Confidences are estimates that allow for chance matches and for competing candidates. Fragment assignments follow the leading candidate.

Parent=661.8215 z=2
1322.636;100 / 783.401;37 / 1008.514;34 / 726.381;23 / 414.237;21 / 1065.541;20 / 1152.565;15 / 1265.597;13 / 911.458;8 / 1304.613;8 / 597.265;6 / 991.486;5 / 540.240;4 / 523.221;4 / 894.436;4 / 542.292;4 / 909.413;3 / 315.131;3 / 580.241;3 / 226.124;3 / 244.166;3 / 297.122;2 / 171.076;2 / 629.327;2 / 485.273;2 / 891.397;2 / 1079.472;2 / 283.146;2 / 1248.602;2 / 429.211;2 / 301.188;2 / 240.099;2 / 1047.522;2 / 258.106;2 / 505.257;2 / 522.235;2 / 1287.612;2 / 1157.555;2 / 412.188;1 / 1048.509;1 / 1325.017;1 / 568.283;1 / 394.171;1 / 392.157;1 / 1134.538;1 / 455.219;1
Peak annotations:
ion	m/z
y2 +PK	244.166
y3 +G	301.188
y4 +P[Oxidation]	414.237
y5 +A	485.273
y6 +G	542.292
y7 +S	629.327
y8 +P	726.381
y9 +G	783.401
y10 +Q	911.458
y11 +P	1008.514
y12 +G	1065.541
y13 +S	1152.565
y14 +P[Oxidation]	1265.597
b2 +GP[Oxidation]	171.076
b3 +S	258.106
b4 +G	315.131
b5 +P	412.188
b6 +Q	540.240
b7 +G	597.265
b11	909.413
b13 +P[Oxidation]G	1079.472
y10-NH3	894.436
y11-NH3	991.486
y12-H2O	1047.522
y12-NH3	1048.509
y13-H2O	1134.538
y13-NH3++	568.283
y14-NH3	1248.602
b3-H2O	240.099
b4-H2O	297.122
b5-H2O	394.171
b6-H2O	522.235
b6-NH3	523.221
b7-NH3	580.241
b11-H2O	891.397
prec	1322.636
Call: GP[Oxidation]SGPQGPSGAP[Oxidation]GPK, 90%
Molecular formula: C55H87N17O21 | Monoisotopic mass: 1321.6262 Da | Explained intensity: 94% | Backbone bonds with an ion: 13 of 14 | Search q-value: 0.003 | Protein's organism: Rattus norvegicus | Residues whose order the peaks leave open: P14-K15

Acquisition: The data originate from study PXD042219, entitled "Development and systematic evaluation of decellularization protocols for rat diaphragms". Sampled organism(s): Rattus norvegicus. About 5 mg decellularized diaphragm tissue was homogenized and lyophilized, then digested by filter-aided sample preparation (FASP). Nano-LC (UltiMate 3000) coupled to an ESI-QTOF Impact II mass spectrometer. Digestion: trypsin. Spectrometer: impact II.